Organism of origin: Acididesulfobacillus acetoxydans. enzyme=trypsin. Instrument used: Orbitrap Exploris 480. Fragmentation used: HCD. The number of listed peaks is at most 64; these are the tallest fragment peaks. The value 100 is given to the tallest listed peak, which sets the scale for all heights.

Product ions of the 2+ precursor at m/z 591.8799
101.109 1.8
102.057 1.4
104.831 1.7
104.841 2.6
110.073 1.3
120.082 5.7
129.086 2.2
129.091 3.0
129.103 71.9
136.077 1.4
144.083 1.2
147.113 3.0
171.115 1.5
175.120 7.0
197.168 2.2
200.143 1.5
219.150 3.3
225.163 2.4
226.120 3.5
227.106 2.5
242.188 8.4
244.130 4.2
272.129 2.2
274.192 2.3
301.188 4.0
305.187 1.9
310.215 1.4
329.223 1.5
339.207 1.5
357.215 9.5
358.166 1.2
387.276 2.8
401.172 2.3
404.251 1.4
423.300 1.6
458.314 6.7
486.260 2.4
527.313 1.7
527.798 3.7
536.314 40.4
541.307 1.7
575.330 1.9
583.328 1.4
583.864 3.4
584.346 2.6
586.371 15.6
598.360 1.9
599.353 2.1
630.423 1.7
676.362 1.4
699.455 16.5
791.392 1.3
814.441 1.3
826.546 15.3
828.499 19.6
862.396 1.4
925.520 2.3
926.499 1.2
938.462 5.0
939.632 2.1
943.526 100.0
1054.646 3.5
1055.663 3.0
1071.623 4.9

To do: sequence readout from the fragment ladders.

The precursor is at m/z 591.8799, its charge is 2+, and its neutral mass is 1181.745 Da.

Here is the y series, read from the C-terminus and starting from water plus a proton (19.018):
y1 147.113: +128.095 = K
y3 305.187: +158.074 = a gap that could be A + S, or G + T
y4 404.251: +99.064 = V
y6 630.423: +226.172 = a mass that would fit L/I + L/I
y8 826.546: +196.123 = a gap that could be P + V
y9 939.632: +113.086 = L/I
y10 1054.646: +115.014 = D
Taking the last y ion from MH+ leaves 128.11 = K

The b ladder begins at 1.007 (a proton) and is read from the N-terminus:
b2 244.130: +243.123 = a gap that could be D + K, or R + S
b3 357.215: +113.085 = L/I

Combined: KDL[196.123][226.172]V[158.074]K. These steps give only the mass of each gap. Mass does not tell L from I, so L stands for either.

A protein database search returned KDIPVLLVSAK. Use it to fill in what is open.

PV weighs 196.121, for the gap of 196.123.
LL weighs 226.168, for the gap of 226.172.
SA weighs 158.069, for the gap of 158.074.
Peptide mass: 1181.738 Da (calculated).

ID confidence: secure, 99%
Assignments: a(1)+ (101.109); y(1)-H2O+ (129.103); y(1)+ (147.113); b(2)-H2O+ (226.120); b(2)-NH3+ (227.106); b(2)+ (244.130); y(3)+ (305.187); int(IPV) (310.215); a(3)+ (329.223); b(3)-H2O+ (339.207); b(3)+ (357.215); y(4)+ (404.251); int(IPVL) (423.300); b(5)-NH3+ (536.314); y(6)+ (630.423); y(8)+ (826.546); y(9)+ (939.632); y(10)+ (1054.646)
Further peaks fit a co-eluting peptide: LKDELQALVR (2+, m/z 592.86): y(1)+ (175.120); b(2)+ (242.188); y(3)+ (387.276); y(4)+ (458.314); b(4)+ (486.260); y(5)+ (586.371); y(6)+ (699.455); y(7)+ (828.499); y(8)+ (943.526); y(9)+ (1071.623)